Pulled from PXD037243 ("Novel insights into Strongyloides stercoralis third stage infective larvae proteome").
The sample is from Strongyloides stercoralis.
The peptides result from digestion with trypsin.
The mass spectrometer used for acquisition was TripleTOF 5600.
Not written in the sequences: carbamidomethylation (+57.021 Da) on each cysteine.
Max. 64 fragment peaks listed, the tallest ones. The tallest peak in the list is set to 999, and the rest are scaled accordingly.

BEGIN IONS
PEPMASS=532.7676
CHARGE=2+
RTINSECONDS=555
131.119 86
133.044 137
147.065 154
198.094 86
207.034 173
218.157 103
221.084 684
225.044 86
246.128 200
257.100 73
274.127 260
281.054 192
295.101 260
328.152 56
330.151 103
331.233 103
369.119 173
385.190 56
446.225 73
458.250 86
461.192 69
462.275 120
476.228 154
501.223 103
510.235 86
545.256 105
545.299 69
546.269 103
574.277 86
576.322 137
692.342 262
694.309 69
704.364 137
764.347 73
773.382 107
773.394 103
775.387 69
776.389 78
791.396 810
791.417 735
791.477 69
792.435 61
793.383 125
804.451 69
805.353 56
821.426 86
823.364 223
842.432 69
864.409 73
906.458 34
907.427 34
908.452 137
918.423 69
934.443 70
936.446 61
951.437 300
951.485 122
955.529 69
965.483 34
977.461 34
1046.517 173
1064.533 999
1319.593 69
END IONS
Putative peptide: LCSQNMLAK
Confidence: 0.99
Chemical formula: C43H77N13O14S2
Precursor error: +4.9 ppm
Explained intensity: 36%
Cleavages seen: 7 of 8
Precursor neutral mass: 1063.521 Da
Order taken from the database: L7-A8
Assigned peaks: {"331.233": "y3", "462.275": "y4", "576.322": "y5", "704.364": "y6", "791.417": "y7", "951.437": "y8", "476.228": "y8 2+", "274.127": "b2", "918.423": "b8", "773.394": "y7-H2O", "246.128": "a2", "1064.533": "prec", "133.044": "immonium C(cam)"}